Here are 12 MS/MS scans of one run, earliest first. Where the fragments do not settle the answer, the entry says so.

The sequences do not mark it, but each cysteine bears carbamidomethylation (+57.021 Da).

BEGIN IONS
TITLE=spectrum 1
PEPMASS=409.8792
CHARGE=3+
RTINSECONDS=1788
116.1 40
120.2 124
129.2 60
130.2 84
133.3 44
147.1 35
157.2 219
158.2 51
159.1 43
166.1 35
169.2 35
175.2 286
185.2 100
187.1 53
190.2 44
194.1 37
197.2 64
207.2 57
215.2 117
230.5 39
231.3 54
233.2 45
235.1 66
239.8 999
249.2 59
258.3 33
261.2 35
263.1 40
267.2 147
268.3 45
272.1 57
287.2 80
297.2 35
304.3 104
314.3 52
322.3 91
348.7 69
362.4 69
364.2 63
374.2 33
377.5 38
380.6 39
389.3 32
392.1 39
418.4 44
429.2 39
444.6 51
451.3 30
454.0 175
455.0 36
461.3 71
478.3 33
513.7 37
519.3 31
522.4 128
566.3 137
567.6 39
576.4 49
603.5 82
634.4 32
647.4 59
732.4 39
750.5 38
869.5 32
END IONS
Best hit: SPHEIADFRR - very strong, 99%
Calculated mass: 1226.6156 Da; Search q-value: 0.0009; Species: Deinococcus radiodurans; Observed mass: 1226.616 Da
Fragment matches: y3^2 at 239.8; y1 at 175.2; a2 or y1-18 at 157.2; y7^2 at 454.0; y8^2 at 522.4; imm(F) at 120.2; b3-18 at 304.3; b2 at 185.2; b3 at 322.3; b7 at 750.5; y3 at 478.3; y6^2 at 389.3; b4 at 451.3

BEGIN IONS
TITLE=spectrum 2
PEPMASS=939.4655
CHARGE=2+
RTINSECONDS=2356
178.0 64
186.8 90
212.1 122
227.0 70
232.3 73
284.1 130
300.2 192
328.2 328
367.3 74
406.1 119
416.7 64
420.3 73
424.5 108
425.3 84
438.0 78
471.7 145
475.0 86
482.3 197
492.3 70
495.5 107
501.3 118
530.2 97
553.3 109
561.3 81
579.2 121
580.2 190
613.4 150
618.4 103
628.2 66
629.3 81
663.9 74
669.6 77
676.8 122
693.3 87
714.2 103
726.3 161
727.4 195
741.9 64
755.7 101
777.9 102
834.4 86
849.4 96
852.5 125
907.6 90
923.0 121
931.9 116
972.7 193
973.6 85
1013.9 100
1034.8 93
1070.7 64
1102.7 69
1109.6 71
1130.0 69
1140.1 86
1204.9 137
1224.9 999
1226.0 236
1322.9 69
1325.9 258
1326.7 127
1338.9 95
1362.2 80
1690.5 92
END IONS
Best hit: (pyro)-QGASPETPPSEAGTNPVKK - weak, 60% / something unlisted - weak, 40%
Observed mass: 1876.916 Da
Fragment matches: y12 at 1224.9; y13 at 1325.9; y12 13C at 1226.0; y4 at 471.7; y13 13C at 1326.7; b6 at 553.3; b5 at 424.5; a10 at 907.6; y6-17 at 669.6; y11-18 at 1109.6

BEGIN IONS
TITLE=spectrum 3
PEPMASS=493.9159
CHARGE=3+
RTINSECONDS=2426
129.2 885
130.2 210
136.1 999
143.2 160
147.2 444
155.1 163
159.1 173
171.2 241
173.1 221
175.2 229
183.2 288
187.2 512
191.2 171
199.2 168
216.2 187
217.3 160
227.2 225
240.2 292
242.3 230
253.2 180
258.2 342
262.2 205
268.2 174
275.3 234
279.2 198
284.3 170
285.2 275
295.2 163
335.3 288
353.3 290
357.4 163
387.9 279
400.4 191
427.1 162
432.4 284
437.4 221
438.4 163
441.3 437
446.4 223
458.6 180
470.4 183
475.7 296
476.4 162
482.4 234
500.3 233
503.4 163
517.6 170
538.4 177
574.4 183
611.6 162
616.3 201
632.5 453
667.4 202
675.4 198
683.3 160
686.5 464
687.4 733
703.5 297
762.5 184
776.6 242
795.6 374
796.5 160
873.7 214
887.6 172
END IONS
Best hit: EKLQGEYDELQK - very strong, 99%
Calculated mass: 1478.7253 Da; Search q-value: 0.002; Species: Deinococcus radiodurans; Observed mass: 1478.726 Da
Fragment matches: imm(Y) at 136.1; y1-18 at 129.2; y5 at 632.5; y1 at 147.2; y6 at 795.6; b2 at 258.2; b2-18 at 240.2; b3-18 at 353.3; y2 at 275.3; y4-17 at 500.3; y6 13C at 796.5

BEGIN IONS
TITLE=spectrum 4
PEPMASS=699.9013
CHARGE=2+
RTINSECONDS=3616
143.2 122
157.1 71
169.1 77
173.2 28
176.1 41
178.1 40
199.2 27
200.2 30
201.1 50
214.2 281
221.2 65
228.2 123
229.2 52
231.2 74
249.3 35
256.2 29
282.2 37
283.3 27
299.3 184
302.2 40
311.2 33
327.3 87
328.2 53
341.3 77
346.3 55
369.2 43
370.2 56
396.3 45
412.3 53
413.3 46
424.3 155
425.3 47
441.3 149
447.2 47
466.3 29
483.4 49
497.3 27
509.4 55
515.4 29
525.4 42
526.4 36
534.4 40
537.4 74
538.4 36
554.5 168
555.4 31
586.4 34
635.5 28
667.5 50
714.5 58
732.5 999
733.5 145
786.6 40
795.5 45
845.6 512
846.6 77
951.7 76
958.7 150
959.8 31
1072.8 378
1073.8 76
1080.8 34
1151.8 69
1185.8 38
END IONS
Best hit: AAAINIIPTSTGAAK - very strong, 99%
Calculated mass: 1397.7878 Da; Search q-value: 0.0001; Species: Deinococcus radiodurans; Observed mass: 1397.788 Da
Fragment matches: y8 at 732.5; y9 at 845.6; y11 at 1072.8; b3 at 214.2; a4 at 299.3; b6 at 554.5; b5-17 at 424.3; y10 at 958.7; b5 at 441.3; y8 13C at 733.5; b2 at 143.2; b4 at 327.3; y9 13C at 846.6; y11 13C at 1073.8; b6-17 at 537.4; y8-18 at 714.5; y4 at 346.3; b7 at 667.5; y2-17 at 201.1; b5-17 13C at 425.3; y5 at 447.2; y6 at 534.4; y12 at 1185.8; b6 13C at 555.4; y10 13C at 959.8; y2-18 at 200.2; y7 at 635.5

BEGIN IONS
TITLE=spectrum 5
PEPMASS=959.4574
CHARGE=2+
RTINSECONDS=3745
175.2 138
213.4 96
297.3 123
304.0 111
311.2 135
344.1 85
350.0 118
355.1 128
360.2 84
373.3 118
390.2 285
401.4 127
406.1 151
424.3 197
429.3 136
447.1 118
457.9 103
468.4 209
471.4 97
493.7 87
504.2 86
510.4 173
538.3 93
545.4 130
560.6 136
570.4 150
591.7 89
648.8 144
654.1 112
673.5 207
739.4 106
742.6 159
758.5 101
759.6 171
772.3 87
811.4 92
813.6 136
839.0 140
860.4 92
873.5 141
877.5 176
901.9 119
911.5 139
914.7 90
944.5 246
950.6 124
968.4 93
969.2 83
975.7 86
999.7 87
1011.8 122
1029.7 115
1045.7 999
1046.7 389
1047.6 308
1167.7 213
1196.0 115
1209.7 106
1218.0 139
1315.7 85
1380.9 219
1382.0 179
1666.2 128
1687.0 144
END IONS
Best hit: DHDVAGEHLAAALEEQGR - strong, 90%
Calculated mass: 1916.8977 Da; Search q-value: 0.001; Species: Deinococcus radiodurans; Observed mass: 1916.900 Da
Fragment matches: b10 at 1045.7; b10 13C at 1046.7; y9 at 944.5; y13 at 1380.9; y13 13C at 1382.0; a5 at 510.4; b16 at 1687.0; y8 at 873.5; y1 at 175.2; y16 at 1666.2; precursor-18^2 at 950.6; y4-18 at 471.4; b5 at 538.3; y3 at 360.2

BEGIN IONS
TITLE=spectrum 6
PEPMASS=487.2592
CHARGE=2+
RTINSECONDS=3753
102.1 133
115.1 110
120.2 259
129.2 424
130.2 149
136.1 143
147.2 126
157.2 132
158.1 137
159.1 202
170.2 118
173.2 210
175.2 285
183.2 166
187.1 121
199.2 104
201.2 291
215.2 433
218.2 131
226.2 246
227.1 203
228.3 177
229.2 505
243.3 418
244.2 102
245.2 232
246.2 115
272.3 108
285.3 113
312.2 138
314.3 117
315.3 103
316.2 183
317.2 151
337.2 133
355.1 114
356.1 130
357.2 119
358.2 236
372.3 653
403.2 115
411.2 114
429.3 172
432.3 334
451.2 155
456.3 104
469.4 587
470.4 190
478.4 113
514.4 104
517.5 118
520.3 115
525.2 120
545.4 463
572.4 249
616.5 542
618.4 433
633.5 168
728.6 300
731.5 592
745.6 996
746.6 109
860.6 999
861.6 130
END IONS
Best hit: LDEALWAR - moderate, 75% / LEADLWAR - very weak, 15%
Observed mass: 972.504 Da
Fragment matches for the first candidate: y7 at 860.6; y6 at 745.6; y5 at 616.5; b2 at 229.2; y4 at 545.4; y3 at 432.3; b6 at 728.6; a2 at 201.2; y1 at 175.2; b3 at 358.2; imm(W) at 159.1; b4 at 429.3; y1-18 at 157.2; y7 13C at 861.6; b4-18 at 411.2; precursor-18^2 at 478.4; y6 13C at 746.6

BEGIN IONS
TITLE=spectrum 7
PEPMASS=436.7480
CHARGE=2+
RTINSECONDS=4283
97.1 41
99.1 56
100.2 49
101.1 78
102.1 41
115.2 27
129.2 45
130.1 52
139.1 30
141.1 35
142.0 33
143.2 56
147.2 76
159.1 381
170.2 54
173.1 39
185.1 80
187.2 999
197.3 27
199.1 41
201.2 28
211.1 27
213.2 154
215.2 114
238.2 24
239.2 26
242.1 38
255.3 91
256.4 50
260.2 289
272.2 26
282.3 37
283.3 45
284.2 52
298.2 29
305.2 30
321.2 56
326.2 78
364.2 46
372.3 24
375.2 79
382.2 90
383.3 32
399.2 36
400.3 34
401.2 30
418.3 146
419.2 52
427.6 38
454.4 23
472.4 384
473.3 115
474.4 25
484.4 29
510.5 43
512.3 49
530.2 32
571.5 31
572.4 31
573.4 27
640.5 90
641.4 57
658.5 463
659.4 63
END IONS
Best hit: TLWPDLK - very strong, 98%
Calculated mass: 871.4804 Da; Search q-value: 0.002; Species: Deinococcus radiodurans; Observed mass: 871.481 Da
Fragment matches: a2 at 187.2; y5 at 658.5; y4 at 472.4; imm(W) at 159.1; y2 at 260.2; y4 13C at 473.3; b2 at 215.2; y3 at 375.2; y1 at 147.2; y5 13C at 659.4; y1-18 at 129.2

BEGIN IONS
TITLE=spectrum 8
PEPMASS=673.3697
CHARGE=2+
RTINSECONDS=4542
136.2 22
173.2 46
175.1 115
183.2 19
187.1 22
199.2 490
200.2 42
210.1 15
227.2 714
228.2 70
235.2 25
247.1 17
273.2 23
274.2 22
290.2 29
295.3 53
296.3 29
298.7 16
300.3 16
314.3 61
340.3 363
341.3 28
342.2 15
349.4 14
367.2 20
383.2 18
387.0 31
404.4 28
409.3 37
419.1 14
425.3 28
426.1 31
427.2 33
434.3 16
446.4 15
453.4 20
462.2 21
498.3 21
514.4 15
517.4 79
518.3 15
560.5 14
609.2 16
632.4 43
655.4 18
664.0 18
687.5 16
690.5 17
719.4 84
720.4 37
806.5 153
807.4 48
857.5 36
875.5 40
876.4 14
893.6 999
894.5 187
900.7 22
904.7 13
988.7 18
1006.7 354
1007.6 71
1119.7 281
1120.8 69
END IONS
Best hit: LLLISSSDLNDR - very strong, 99%
Calculated mass: 1344.7249 Da; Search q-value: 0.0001; Species: Deinococcus radiodurans; Observed mass: 1344.725 Da
Fragment matches: y8 at 893.6; b2 at 227.2; a2 at 199.2; b3 at 340.3; y9 at 1006.7; y10 at 1119.7; y8 13C at 894.5; y7 at 806.5; y1 at 175.1; y6 at 719.4; y4 at 517.4; y9 13C at 1007.6; y10 13C at 1120.8; y7 13C at 807.4; y5 at 632.4; y8-18 at 875.5; y6 13C at 720.4; y2 at 290.2; y3 at 404.4; y2-17 at 273.2; b4 at 453.4; y4 13C at 518.3

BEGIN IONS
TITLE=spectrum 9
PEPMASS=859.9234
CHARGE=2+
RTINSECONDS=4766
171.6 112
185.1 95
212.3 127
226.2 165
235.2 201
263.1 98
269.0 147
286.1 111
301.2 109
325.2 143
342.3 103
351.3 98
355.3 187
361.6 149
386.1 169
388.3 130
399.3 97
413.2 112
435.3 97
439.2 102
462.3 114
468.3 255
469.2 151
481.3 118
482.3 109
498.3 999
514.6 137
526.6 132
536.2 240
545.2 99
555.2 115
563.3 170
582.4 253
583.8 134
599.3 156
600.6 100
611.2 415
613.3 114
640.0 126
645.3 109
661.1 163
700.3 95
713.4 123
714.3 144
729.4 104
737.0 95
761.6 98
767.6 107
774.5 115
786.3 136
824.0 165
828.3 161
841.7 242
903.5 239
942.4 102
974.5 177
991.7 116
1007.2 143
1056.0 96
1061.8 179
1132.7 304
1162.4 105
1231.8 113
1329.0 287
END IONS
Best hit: DFAGPVASAEYLPPER - very strong, 99%
Calculated mass: 1717.8312 Da; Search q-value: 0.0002; Species: Deinococcus radiodurans; Observed mass: 1717.832 Da
Fragment matches: y4 at 498.3; y5 at 611.2; y10 at 1132.7; y7 at 903.5; a2 at 235.2; y8 at 974.5; y4-17 at 481.3; y6 at 774.5; y11 at 1231.8; y2-18 at 286.1; b2 at 263.1

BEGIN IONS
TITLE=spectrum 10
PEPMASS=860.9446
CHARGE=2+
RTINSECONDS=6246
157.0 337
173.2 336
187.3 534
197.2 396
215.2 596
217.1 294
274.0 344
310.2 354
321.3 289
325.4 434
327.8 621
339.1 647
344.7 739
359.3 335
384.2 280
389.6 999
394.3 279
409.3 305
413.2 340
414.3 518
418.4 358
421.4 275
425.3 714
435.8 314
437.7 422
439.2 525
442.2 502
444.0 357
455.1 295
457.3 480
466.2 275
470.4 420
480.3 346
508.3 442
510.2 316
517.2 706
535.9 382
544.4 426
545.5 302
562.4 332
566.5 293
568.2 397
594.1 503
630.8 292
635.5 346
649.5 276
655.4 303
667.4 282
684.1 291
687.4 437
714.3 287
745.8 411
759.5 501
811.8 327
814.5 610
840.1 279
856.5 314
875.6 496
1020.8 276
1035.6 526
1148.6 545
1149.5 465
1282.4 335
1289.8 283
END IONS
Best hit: DICIALDPAVTELYK - strong, 90%
Calculated mass: 1719.8753 Da; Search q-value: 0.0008; Species: Deinococcus radiodurans; Observed mass: 1719.875 Da
Fragment matches: y10 at 1148.6; y9 at 1035.6; y10 13C at 1149.5; y2 at 310.2

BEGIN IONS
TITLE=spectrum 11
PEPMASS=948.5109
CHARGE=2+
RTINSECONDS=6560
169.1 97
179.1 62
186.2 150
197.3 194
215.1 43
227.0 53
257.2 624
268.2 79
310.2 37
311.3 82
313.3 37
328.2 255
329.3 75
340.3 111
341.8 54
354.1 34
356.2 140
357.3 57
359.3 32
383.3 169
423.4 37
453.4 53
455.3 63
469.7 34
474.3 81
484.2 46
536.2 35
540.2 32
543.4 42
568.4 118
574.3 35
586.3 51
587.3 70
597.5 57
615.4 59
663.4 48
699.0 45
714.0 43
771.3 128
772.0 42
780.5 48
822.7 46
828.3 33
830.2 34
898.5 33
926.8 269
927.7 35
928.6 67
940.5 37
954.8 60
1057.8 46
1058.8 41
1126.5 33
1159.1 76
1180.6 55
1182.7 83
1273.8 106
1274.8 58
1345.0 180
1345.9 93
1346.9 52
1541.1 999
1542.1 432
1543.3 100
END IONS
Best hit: AANVPVADTMPEIIDLVK - very strong, 98%
Calculated mass: 1895.0074 Da; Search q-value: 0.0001; Species: Deinococcus radiodurans; Observed mass: 1895.007 Da
Fragment matches: y14 at 1541.1; b3 at 257.2; y14 13C at 1542.1; y8 at 926.8; a4 at 328.2; y12 at 1345.0; b4 at 356.2; y14^2 at 771.3; y11 at 1273.8; y12 13C at 1345.9; y4 at 474.3; y11 13C at 1274.8; b5 at 453.4; b9-17 at 822.7; y9 at 1057.8; y8 13C at 927.7; y3 at 359.3

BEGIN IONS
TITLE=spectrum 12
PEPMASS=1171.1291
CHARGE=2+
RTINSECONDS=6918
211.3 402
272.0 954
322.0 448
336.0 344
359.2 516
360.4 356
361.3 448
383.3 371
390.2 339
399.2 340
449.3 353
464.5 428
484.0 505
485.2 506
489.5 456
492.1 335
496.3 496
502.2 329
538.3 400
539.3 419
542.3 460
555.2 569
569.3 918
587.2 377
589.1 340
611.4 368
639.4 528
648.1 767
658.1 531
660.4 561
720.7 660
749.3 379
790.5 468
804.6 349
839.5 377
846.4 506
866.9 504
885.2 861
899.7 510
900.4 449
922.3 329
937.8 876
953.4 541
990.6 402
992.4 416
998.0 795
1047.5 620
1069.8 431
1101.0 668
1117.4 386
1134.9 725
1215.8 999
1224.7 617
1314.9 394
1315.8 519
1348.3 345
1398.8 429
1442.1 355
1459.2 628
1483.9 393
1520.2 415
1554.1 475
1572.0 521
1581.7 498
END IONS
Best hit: EINAWGVLSGVTTNPSLIVASGR - strong, 90%
Calculated mass: 2340.2438 Da; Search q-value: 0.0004; Species: Deinococcus radiodurans; Observed mass: 2340.244 Da
Fragment matches: y12 at 1215.8; y13^2 at 658.1; y16 at 1572.0; y9 at 899.7; y5 at 489.5; y13 at 1314.9; y4 at 390.2

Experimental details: The proteins underwent trypsin digestion. Dissociation method: HCD. The fragment scans are low resolution (about ±0.5 m/z).